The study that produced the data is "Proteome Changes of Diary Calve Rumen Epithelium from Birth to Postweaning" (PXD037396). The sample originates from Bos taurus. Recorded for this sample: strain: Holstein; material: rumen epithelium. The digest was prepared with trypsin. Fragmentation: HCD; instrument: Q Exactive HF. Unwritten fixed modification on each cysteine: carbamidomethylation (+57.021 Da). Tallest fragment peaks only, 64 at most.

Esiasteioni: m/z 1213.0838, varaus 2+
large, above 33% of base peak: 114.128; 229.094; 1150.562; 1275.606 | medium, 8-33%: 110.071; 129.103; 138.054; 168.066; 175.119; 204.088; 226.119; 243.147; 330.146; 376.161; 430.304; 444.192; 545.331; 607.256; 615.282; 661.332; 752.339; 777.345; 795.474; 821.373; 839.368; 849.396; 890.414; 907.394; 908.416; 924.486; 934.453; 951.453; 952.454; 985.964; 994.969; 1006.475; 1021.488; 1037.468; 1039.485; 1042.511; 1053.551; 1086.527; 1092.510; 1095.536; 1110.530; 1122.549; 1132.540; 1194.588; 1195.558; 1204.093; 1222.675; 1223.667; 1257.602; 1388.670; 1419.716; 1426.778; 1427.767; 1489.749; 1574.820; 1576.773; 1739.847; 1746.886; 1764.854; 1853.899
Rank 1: KNPMTNYSTIPTAVMDHSISAF, almost certain, 99%
Chemical formula: C106H165N27O34S2
Precursor mass error: +3.2 ppm
Matched intensity: 49%
Bonds covered: 12 of 21
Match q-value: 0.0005
Species: Bos taurus
Peptide ends: one end was not made by the enzyme
Marked peaks: 110.071 is imm. H, 226.119 is b2-NH3, 243.147 is b2, 444.192 is int(NPMT), 607.256 is int(PMTNY), 615.282 is int(PTAVMD), 661.332 is y6, 849.396 is b7, 907.394 is y8, 951.453 is b17(2+), 985.964 is b18-H2O(2+), 994.969 is b18(2+), 1006.475 is y9, 1037.468 is b9, 1042.511 is b19-H2O(2+), 1086.527 is b20-NH3(2+), 1132.540 is b10-H2O, 1150.562 is b10, 1204.093 is precursor-H2O(2+), 1257.602 is y12-H2O, 1275.606 is y12, 1388.670 is y13, 1419.716 is b13, 1489.749 is y14, 1576.773 is y15, 1739.847 is y16, 1764.854 is b16, 1853.899 is y17